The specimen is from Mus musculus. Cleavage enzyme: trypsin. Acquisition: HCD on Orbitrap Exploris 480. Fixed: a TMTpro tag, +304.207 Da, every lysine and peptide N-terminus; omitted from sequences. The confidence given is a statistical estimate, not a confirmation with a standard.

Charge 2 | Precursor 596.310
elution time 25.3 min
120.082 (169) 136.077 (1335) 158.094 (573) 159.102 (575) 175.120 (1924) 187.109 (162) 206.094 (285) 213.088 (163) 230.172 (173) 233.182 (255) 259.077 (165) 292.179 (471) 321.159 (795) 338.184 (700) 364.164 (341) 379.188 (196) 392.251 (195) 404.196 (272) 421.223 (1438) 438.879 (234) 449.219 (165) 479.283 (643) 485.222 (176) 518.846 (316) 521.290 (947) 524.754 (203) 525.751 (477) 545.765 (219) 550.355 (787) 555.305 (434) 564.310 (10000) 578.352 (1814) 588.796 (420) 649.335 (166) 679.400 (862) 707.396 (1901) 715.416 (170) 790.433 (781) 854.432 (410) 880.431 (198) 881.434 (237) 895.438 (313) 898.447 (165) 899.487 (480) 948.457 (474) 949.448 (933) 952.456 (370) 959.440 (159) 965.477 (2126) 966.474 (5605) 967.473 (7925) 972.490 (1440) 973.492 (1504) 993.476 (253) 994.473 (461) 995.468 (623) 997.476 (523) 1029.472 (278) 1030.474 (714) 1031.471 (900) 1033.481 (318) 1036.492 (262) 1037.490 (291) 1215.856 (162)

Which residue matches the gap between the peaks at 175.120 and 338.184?
The gap equals 163.064 and corresponds to tyrosine (Y), which has a residue mass of 163.063.

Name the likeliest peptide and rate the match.
SSVEM[Oxidation]YR
Confidence: 0.99

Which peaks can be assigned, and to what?
Imm-Y = 136.077; y1-NH3 = 158.094; y1 = 175.120; y2-NH3 = 321.159; y2 = 338.184; b1 = 392.251; y3-CH4SO = 421.223; b2 = 479.283; y3 = 485.222; a3 = 550.355; parent-CH4SO++ = 564.310; b3 = 578.352; y5-CH4SO = 649.335; a4 = 679.400; b4 = 707.396; b5-CH4SO = 790.433; b5 = 854.432

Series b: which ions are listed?
b1, b2, b3, b4 and b5.

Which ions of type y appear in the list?
y1, y2 and y3.